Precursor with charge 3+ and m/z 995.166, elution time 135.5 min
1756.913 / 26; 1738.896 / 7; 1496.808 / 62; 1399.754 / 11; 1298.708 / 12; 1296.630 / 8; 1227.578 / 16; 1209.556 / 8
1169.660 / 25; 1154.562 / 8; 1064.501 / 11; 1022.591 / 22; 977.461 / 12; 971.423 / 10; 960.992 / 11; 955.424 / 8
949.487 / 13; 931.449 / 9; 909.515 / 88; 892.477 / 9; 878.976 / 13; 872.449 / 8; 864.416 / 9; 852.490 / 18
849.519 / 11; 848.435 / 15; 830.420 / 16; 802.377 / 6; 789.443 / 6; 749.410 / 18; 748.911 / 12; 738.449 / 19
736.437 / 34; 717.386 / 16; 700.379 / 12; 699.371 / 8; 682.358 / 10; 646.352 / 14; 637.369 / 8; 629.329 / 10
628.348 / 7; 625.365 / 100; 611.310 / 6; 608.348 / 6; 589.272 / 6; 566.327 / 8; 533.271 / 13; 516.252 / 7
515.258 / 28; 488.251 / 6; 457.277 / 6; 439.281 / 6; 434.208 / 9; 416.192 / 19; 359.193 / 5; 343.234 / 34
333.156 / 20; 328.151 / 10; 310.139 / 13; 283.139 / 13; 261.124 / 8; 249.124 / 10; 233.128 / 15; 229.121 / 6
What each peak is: 343.234 (y3), 457.277 (y4), 625.365 (y6), 738.449 (y7), 852.490 (y8), 909.515 (y9), 1022.591 (y10), 1169.660 (y11), 1298.708 (y12), 1399.754 (y13), 700.379 (y13(2+)), 1496.808 (y14), 748.911 (y14(2+)), 1756.913 (y16), 878.976 (y16(2+)), 333.156 (b3), 434.208 (b4), 533.271 (b5), 646.352 (b6), 717.386 (b7), 848.435 (b8), 949.487 (b9), 1064.501 (b10), 1227.578 (b11), 608.348 (y6-NH3), 892.477 (y9-NH3), 1738.896 (y16-H2O), 416.192 (b4-H2O), 515.258 (b5-H2O), 516.252 (b5-NH3), 628.348 (b6-H2O), 629.329 (b6-NH3), 699.371 (b7-H2O), 830.420 (b8-H2O), 1209.556 (b11-H2O), 233.128 (YP-CO internal), 249.124 (FT internal), 261.124 (YP internal), 283.139 (PAN internal), 310.139 (PTE-H2O internal), 328.151 (PTE internal), 749.410 (y14(2+) isotope)
Candidate sequences:
1. NAFTVLAMTDYPYPTEFLGNLPANPVK: secure, 99%
Modifications: none
Monoisotopic mass: 2982.4837 Da
Bond coverage: 20 of 26
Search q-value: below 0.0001
Neutral mass: 2982.476 Da

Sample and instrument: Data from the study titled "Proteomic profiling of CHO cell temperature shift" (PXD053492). Species sampled: Cricetulus griseus. The sample: strain: CHO-K1 (monoclonal antibody producing); material: cells; medium: SFM-II; treatment: 37 °C (no shift). Proteolysis was carried out with trypsin. Spectra were acquired by HCD fragmentation; the instrument was Orbitrap Eclipse.